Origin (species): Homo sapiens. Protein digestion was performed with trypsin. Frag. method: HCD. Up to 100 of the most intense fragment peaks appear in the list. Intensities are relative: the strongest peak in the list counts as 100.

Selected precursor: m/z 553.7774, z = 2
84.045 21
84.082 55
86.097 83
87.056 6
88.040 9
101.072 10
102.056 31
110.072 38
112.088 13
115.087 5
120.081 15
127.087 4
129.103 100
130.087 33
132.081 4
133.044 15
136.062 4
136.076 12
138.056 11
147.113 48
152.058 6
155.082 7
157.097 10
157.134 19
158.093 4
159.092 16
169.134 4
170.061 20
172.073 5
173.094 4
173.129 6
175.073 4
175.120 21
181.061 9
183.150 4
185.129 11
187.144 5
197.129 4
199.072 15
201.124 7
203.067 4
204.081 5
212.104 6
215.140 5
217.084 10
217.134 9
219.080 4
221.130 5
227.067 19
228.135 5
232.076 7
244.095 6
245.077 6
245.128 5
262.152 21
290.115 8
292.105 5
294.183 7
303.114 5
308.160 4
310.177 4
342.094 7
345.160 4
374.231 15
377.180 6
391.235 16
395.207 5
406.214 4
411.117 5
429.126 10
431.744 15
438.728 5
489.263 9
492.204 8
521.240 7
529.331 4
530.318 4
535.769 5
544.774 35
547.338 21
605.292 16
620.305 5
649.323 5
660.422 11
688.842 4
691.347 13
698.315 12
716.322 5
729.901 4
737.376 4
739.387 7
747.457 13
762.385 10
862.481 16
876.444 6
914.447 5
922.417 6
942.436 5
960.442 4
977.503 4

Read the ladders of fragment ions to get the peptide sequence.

A precursor at m/z 553.7774 with charge 2+ means a neutral mass of 1105.540 Da.

y series, read from the C-terminus, starting from water plus a proton (19.018):
y1 147.113: +128.095 = K
y2 294.183: +147.070 = F
y3 391.235: +97.052 = P
y4 547.338: +156.103 = R
y5 660.422: +113.084 = L/I
y6 747.457: +87.035 = S
y7 862.481: +115.024 = D
y8 977.503: +115.022 = D
Taking the last y ion from MH+ leaves 129.04 = E

With a proton (1.007) as the starting point, the b ladder from the N-terminus reads:
b2 245.077: +244.070 = tentatively D + E, or M(+15.99) + P, order unknown
b(n) 716.322: +471.245 = a stretch of undetermined residues
b(n) 960.442: +244.120 = tentatively F + P, or L/I + M, order unknown
Spacing between the final b ion and MH+ minus water: 128.09 = K

EDDSIRPFK is the matched peptide, and its calculated mass is 1105.540 Da. The masses do not tell L from I, so that choice is not read from the ladders.

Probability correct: 0.99
Assignments:
84.05,imm. E-H2O
84.08,imm. K-NH3
86.10,imm. L/I
88.04,imm. D
102.06,a1
112.09,imm. R-NH3
120.08,imm. F
129.10,y1-H2O
130.09,y1-NH3
147.11,y1
217.08,a2
227.07,b2-H2O
245.08,b2
294.18,y2
342.09,b3-H2O
374.23,y6(2+)
391.24,y3
429.13,b4-H2O
431.74,y7(2+)
489.26,y8(2+)
544.77,precursor-H2O(2+)
547.34,y4
660.42,y5
698.32,b6-H2O
716.32,b6
747.46,y6
862.48,y7
942.44,b8-H2O
960.44,b8
977.50,y8